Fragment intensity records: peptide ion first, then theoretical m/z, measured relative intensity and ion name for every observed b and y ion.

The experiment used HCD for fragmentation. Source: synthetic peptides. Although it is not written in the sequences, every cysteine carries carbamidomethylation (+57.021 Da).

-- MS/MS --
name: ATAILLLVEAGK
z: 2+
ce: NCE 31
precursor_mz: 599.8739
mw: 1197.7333
#ProductMz	I(rel)	ion
173.092	333	b2
244.129	280	b3
357.213	533	b4
421.771	40	y8^2
470.297	373	b5
478.313	27	y9^2
583.381	120	b6
616.366	719	y6
729.451	999	y7
842.535	906	y8
955.619	360	y9
1026.656	333	y10

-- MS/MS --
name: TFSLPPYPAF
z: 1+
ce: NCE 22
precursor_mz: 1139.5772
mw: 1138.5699
#ProductMz	I(rel)	ion
546.292	20	b5
691.345	999	y6
804.429	60	y7
806.408	230	b7
891.461	20	y8
974.498	40	b9

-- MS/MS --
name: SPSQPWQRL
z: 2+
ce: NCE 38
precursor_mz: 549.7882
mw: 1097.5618
#ProductMz	I(rel)	ion
132.102	60	y1
185.092	290	b2
272.124	80	b3
288.203	50	y2
350.200	50	y5^2
400.183	30	b4
416.262	80	y3
602.341	120	y4
699.394	999	y5
827.452	90	y6
914.484	310	y7